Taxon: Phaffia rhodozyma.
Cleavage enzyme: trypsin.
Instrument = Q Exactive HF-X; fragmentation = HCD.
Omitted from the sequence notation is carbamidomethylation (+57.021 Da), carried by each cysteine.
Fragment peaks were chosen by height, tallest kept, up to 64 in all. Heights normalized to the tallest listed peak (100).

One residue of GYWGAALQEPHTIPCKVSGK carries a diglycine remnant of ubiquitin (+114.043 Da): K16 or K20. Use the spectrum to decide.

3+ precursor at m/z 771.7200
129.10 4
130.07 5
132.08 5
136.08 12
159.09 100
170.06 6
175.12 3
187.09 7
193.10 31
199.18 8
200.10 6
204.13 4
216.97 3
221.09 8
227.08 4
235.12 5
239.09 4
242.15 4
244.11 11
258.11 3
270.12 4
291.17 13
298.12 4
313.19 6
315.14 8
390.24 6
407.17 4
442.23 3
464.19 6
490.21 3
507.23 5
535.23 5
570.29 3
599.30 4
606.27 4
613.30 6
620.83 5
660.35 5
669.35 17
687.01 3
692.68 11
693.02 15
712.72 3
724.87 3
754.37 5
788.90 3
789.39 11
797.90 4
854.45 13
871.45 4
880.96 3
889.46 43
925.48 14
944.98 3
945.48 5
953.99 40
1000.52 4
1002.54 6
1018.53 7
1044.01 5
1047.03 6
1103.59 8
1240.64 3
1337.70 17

K16, not K20, is consistent with y2 at 204.13, y3 at 291.17 and y4 at 390.24. With the modification at K16, the peptide reads GYWGAALQEPHTIPCK[GG]VSGK.

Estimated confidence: 99%
Interpreted peaks:
| m/z | ion |
|---|---|
| 159.09 | immonium W |
| 889.46 | y7 |
| 953.99 | y17²⁺ |
| 193.10 | a2 |
| 669.35 | y11²⁺ |
| 1337.70 | y11 |
| 925.48 | y16²⁺ |
| 854.45 | y14²⁺ |
| 291.17 | y3 |
| 136.08 | immonium Y |
| 789.39 | y13-NH3²⁺ |
| 244.11 | internal WG |
| 221.09 | b2 |
| 315.14 | internal WGA |
| 1103.59 | y9 |
| 313.19 | internal ALQ |
| 464.19 | b4 |
| 1047.03 | y18²⁺ |
| 200.10 | internal GAA |
| 1002.54 | y8 |
| 390.24 | y4 |
| 507.23 | a5 |
| 235.12 | internal PH |
| 535.23 | b5 |
| 945.48 | y17-NH3²⁺ |
| 620.83 | y10²⁺ |
| 660.35 | y11-H2O²⁺ |
| 407.17 | b3 |
| 129.10 | y1-H2O |
| 599.30 | internal PCK[GG]V |
| 606.27 | b6 |
| 871.45 | y7-H2O |
| 242.15 | internal LQ |
| 797.90 | y13²⁺ |
| 204.13 | y2 |
| 788.90 | y13-H2O²⁺ |
| 724.87 | y12-H2O²⁺ |
| 258.11 | internal QE |
| 944.98 | y17-H2O²⁺ |
| 1240.64 | y10 |
| 442.23 | internal ALQE |
| 880.96 | y15-H2O²⁺ |